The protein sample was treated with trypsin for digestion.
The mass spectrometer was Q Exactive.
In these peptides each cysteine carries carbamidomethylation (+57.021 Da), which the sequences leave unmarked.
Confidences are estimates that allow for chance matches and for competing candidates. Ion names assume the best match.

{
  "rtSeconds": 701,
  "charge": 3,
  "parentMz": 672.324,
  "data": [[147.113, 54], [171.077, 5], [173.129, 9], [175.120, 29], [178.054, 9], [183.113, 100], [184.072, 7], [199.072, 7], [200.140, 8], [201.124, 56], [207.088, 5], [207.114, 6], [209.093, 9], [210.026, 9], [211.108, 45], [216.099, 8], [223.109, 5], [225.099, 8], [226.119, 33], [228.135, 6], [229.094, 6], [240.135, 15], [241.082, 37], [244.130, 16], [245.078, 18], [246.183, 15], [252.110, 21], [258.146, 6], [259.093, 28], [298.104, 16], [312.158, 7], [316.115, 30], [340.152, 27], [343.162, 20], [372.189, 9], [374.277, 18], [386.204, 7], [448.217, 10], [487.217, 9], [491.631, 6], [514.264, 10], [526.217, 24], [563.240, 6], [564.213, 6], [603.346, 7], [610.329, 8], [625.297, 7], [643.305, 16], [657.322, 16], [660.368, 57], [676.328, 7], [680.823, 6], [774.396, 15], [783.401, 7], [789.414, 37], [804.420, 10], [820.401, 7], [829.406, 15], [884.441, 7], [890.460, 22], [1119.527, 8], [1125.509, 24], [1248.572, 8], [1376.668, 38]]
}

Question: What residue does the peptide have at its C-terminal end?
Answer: K, lysine.

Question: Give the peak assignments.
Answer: 147.113 (y1), 246.183 (y2), 374.277 (y3), 603.346 (y5), 660.368 (y6), 789.414 (y7), 890.460 (y8), 1119.527 (y10), 1248.572 (y11), 1376.668 (y12), 211.108 (b2), 340.152 (b3), 526.217 (b5), 1125.509 (b10), 386.204 (y7-H2O^2), 829.406 (y15-H2O^2), 183.113 (a2), 312.158 (a3), 240.135 (int. KE-H2O), 241.082 (int. EE-H2O), 244.130 (int. DK), 258.146 (int. KE), 259.093 (int. EE), 298.104 (int. EEG-H2O), 316.115 (int. EEG), 372.189 (int. KEN), 487.217 (int. KEND)

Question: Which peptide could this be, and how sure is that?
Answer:
1) (pyro)-QVEEGIKENDTEGNDKVK (almost certain, 99%)

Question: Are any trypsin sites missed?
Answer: 2 altogether: after K7 and K16.

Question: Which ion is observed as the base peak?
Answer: That peak, m/z 183.113, is a2: the first 2 residues (QV), charge 1+, minus CO.

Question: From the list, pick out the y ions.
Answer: y1, y2, y3, y5, y6, y7, y8, y10, y11 and y12.